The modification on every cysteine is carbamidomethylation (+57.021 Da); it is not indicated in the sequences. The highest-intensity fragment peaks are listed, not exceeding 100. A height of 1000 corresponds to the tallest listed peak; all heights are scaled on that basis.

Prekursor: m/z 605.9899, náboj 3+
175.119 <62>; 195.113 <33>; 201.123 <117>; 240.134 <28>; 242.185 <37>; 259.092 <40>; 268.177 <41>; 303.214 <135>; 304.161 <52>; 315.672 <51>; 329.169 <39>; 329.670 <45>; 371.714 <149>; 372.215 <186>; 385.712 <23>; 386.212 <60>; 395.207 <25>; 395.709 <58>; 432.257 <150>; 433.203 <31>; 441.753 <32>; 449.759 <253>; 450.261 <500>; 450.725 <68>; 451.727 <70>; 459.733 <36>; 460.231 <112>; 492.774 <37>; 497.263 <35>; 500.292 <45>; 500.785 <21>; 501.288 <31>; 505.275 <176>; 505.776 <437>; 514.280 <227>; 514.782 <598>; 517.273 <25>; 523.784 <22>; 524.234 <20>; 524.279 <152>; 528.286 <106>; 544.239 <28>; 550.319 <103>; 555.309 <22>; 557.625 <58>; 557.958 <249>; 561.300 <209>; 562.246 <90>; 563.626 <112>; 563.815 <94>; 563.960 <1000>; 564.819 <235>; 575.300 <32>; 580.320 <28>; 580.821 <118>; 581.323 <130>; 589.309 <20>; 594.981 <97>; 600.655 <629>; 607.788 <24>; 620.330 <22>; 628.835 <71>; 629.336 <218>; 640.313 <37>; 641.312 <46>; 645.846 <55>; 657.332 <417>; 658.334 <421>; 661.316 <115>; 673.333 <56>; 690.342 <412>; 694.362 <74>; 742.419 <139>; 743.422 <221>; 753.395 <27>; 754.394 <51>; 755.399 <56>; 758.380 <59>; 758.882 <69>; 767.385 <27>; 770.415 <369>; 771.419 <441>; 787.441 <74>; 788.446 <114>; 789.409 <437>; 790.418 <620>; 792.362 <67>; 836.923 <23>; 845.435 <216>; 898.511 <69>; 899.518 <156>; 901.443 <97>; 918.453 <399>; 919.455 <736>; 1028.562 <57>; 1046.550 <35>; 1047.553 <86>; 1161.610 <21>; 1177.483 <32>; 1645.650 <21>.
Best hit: VTAERNVKQ(deam)ASLQ(deam)VDR (low, 45%) / other (low, 55%)
Neutral mass: 1814.948 Da
Ions assigned: 175.12 y1 | 195.11 y3++ | 789.41 y7 | 395.21 y7++ | 918.45 y8 | 459.73 y8++ | 1046.55 y9 | 201.12 b2 | 770.42 b7 | 385.71 b7++ | 898.51 b8 | 449.76 b8++ | 514.28 b9++ | 450.73 y8-H2O++ | 753.40 b7-NH3 | 505.28 b9-H2O++ | 755.40 b14-NH3++ | 742.42 a7

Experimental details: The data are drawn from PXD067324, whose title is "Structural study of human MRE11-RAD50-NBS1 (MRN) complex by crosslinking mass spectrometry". Sample species: Homo sapiens. Conditions of this sample: material: purified recombinant MRN complex with ATM and DNA; strain: Expi293F (expression host); treatment: BS3 crosslinking with 80 bp dsDNA, ATP and ATM; extract: in-gel trypsin digest. For digestion, trypsin was used. Spectra were acquired on Orbitrap Exploris 480. Fragment m/z values are singly charged equivalents where a charge could be assigned, and as recorded otherwise.